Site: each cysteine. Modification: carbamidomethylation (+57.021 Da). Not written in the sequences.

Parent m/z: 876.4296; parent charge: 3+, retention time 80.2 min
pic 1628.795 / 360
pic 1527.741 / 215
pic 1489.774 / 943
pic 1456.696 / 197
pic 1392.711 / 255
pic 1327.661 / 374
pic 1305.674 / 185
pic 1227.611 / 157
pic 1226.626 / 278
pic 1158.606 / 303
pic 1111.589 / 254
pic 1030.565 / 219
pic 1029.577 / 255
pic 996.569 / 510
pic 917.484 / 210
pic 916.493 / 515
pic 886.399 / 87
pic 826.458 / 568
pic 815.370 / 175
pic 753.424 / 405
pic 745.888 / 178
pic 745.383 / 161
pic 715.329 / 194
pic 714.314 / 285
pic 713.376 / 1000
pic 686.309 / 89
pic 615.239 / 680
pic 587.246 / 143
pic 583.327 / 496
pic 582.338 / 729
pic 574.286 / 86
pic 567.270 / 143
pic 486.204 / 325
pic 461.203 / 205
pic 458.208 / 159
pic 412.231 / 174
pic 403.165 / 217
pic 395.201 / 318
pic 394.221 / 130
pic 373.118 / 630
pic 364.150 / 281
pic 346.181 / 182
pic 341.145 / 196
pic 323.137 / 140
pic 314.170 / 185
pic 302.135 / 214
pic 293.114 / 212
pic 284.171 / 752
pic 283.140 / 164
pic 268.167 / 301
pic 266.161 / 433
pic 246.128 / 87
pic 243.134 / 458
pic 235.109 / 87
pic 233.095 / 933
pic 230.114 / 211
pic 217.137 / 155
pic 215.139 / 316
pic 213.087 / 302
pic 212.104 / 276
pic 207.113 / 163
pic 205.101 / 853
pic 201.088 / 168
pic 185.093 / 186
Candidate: ATLPDCLEVTAETDDGIIMGLQHK (confidence 50%); else ATLPDCLEVTAETDDGLIMGLQHK (confidence 50%)
Leucine and isoleucine cannot be told apart here.
Measured neutral mass: 2626.267 Da
Marked peaks, assuming the first: y_2-H2O = 266.161; b_3-H2O = 268.167; y_2 = 284.171; TAE internal = 302.135; PDC internal = 373.118; y_3-H2O = 394.221; y_3-NH3 = 395.201; CLE internal = 403.165; y_3 = 412.231; LPDC internal = 486.204; y_5 = 582.338; PDCLE internal = 615.239; y_6 = 713.376; PDCLEV internal = 714.314; y_7 = 826.458; y_9 = 996.569; y_10 = 1111.589; y_11 = 1226.626; y_12 = 1327.661; y_13 = 1456.696; y_14 = 1527.741; y_15 = 1628.795

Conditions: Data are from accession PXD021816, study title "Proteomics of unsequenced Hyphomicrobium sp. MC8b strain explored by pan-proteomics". The sample was taken from Hyphomicrobium sp. MC8b. Conditions of this sample: strain: MC8b; material: cells; medium: mineral minimal medium; time: exponential phase; genome: PRJEB40967. The protein sample was treated with trypsin for digestion. Instrument = Q Exactive HF.